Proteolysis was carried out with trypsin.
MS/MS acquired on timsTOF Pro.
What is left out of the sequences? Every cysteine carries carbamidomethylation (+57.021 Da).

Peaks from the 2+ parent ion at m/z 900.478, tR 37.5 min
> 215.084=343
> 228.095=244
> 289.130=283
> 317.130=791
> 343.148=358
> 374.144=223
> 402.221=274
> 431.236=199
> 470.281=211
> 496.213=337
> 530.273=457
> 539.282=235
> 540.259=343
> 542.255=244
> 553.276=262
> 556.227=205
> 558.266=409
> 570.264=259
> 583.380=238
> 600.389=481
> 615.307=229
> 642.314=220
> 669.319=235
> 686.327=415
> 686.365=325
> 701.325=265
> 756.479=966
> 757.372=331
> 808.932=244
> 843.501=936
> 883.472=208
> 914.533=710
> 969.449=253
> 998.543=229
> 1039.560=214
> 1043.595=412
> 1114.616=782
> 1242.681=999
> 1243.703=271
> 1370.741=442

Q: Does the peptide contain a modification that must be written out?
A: No, nothing to report.

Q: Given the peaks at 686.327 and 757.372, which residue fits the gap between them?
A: Observed 71.045, residue mass 71.037, matched to alanine (A).

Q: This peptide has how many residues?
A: Residue count: 19.

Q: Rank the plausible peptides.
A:
* GQMLGAGAAEASGVLIQAR: 0.99

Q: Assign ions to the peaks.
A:
289.130 a3
317.130 b3
470.281 y4-NH3
530.273 a6
540.259 b6-H2O
558.266 b6
600.389 y5
686.327 b8
756.479 y7
757.372 b9
843.501 y8
914.533 y9
1043.595 y10
1114.616 y11
1242.681 y13
1370.741 y15

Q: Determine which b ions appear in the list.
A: b3, b6, b8 and b9.

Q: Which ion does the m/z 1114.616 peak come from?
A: m/z 1114.616 corresponds to y11, i.e. the last 11 residues (AEASGVLIQAR), charge 1+.